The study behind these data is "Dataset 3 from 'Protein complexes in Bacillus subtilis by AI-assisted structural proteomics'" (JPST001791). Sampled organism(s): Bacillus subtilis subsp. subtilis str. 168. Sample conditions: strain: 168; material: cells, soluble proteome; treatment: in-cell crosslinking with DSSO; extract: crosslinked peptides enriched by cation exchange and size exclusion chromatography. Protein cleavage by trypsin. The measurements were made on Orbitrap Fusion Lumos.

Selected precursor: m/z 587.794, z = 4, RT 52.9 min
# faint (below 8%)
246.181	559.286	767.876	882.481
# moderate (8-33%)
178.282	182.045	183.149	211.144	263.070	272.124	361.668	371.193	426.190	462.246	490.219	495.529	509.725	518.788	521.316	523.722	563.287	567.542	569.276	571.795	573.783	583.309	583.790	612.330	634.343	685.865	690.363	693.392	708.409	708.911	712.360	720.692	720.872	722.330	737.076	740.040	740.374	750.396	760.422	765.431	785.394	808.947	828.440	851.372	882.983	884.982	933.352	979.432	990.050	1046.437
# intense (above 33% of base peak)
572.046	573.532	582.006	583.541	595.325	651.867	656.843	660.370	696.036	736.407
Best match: DM[Oxidation]GQHFSNLITIDRDETIVK
P(correct): 90%
PTMs: oxidation on M2 | Elemental formula: C100H162N28O35S | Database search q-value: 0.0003 | Organism: Bacillus subtilis | Neutral mass: 2347.147 Da | Stretches of unproven order: D1-M2, G3-Q4, T11-I18, V19-K20
Fragment matches:
| m/z | ion |
|---|---|
| 246.181 | y(2) |
| 595.325 | y(10)²⁺ |
| 651.867 | y(11)²⁺ |
| 708.409 | y(12)²⁺ |
| 765.431 | y(13)²⁺ |
| 808.947 | y(14)²⁺ |
| 882.481 | y(15)²⁺ |
| 634.343 | y(16)³⁺ |
| 696.036 | y(18)³⁺ |
| 263.070 | b(2) |
| 933.352 | b(8) |
| 1046.437 | b(9) |
| 523.722 | b(9)²⁺ |
| 571.795 | parent-CH4SO⁴⁺ |
| 583.541 | parent-NH3⁴⁺ |
| 572.046 | parent-CH4SO⁴⁺ M+1 |
| 583.790 | parent-NH3⁴⁺ M+1 |
| 708.911 | y(12)²⁺ M+1 |
| 882.983 | y(15)²⁺ M+1 |